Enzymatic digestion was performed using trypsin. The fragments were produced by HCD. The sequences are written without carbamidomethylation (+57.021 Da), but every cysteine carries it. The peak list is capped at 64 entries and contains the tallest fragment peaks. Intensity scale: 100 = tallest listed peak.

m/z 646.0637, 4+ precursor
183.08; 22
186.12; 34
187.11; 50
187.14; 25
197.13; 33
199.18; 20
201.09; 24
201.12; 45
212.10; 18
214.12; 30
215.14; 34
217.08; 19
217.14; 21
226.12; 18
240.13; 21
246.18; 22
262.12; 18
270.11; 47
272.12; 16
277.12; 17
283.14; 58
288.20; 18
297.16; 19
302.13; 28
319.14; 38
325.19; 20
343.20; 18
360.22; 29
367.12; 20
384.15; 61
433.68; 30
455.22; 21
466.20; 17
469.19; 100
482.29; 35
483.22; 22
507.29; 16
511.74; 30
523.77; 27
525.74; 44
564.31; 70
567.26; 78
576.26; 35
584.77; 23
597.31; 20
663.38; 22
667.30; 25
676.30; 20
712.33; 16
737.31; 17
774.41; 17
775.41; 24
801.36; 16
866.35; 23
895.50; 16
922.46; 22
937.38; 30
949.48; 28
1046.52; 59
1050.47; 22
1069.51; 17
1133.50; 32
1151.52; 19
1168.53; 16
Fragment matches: no assignments
Assignment: not identified